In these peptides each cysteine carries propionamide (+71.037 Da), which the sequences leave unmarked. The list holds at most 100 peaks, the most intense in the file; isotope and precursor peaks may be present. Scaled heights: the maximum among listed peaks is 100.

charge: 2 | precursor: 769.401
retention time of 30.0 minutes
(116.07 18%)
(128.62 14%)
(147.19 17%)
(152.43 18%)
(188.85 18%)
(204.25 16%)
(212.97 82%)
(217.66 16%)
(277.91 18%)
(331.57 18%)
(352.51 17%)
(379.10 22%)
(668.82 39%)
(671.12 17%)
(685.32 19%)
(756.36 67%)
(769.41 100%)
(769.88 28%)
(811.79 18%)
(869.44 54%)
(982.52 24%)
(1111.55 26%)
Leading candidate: LAQNELIAHCQAR
Match probability: 0.90
Mods: only the fixed ones
Molecular formula: C64H108N22O20S
Monoisotopic mass: 1536.7831 Da
Matched intensity: 34%
Cleavages seen: 5 of 12
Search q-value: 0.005
Protein match: Aldo-keto reductase family 1 member A1 (AKR1A1, Q3ZCJ2)
Protein positions: 191-203
Protein's organism: Bos taurus
Measured neutral mass: 1536.787 Da
Cleavage: one end was not made by the enzyme
Stretches of unproven order: L1-N4, H9-R13
Fragment ions:
685.32,y5
756.36,y6
869.44,y7
982.52,y8
1111.55,y9
668.82,y11-NH3²⁺

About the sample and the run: Biological source: Bos taurus. Sample conditions: strain: German Holstein; material: kidney cortex and medulla; medium: total mixed ration, 15% crude protein. Proteolysis was carried out with trypsin. Data acquired on Q Exactive HF.